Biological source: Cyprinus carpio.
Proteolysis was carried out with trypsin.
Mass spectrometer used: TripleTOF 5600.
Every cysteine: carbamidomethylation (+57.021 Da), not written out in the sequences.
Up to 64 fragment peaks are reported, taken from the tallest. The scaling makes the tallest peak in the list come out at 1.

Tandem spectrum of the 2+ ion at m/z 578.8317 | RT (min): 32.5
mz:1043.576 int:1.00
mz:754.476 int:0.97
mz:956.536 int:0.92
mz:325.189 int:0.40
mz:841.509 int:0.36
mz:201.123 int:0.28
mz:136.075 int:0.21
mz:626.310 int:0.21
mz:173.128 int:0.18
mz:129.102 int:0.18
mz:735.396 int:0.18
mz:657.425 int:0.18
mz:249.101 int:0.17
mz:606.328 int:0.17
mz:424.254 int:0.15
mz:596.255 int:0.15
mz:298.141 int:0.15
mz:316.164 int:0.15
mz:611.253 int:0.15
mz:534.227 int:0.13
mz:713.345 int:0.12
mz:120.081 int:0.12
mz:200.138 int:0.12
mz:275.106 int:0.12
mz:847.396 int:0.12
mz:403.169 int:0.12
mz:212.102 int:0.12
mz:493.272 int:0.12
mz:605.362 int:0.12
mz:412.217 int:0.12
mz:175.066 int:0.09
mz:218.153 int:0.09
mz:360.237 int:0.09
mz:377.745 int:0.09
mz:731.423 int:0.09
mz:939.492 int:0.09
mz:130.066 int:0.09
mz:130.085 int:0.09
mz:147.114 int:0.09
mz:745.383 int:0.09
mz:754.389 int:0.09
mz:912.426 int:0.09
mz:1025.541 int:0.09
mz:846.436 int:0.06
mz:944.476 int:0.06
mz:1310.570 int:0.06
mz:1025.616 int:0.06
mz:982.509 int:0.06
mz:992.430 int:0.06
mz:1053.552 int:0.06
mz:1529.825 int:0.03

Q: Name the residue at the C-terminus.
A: Lysine, i.e. K.

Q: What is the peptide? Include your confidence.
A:
1. LSDSPNIVIAK (0.99)

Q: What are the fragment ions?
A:
147.114	y1
218.153	y2
657.425	y6
754.476	y7
377.745	y7 2+
841.509	y8
956.536	y9
1043.576	y10
201.123	b2
129.102	y1-H2O
130.085	y1-NH3
200.138	y2-H2O
298.141	b3-H2O
173.128	a2
212.102	internal PN
412.217	internal SPNI
424.254	internal PNIV

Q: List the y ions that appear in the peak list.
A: y1, y2, y6, y7, y8, y9 and y10.

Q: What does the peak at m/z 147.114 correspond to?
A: Ion y1 is the peak at m/z 147.114: the last residue (K), charge 1+.

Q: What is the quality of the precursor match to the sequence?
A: The error is -0.9 ppm relative to the theoretical m/z of 578.8322.